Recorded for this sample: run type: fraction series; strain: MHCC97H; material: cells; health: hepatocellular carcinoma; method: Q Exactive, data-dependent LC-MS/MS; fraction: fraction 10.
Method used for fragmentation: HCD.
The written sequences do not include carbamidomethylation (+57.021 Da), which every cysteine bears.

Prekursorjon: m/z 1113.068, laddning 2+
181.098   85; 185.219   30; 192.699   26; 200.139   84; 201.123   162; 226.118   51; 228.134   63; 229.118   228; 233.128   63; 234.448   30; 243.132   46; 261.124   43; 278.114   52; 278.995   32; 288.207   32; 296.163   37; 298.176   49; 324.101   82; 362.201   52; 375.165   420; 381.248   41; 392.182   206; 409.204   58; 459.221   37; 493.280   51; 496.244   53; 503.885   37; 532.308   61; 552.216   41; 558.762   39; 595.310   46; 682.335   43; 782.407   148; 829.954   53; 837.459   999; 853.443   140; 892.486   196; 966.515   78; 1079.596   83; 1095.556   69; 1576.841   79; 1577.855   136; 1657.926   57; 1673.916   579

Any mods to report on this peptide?
No, nothing to report.

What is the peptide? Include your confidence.
DIYCPPETAVLLASYAVQSK [90%]

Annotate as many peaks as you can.
mz,ion
200.139,internal VQ-CO
201.123,a2
228.134,internal VQ
229.118,b2
324.101,internal YC
362.201,y3
392.182,b3
532.308,y5
552.216,b4
595.310,internal PPETAV
782.407,y7
837.459,y16++
853.443,y8
966.515,y9
1079.596,y10
1576.841,y15
1577.855,y15 iso1
1673.916,y16

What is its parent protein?
Moesin (MSN, P26038), residues 114 to 133.

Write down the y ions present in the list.
y3, y5, y7, y8, y9, y10, y15 and y16.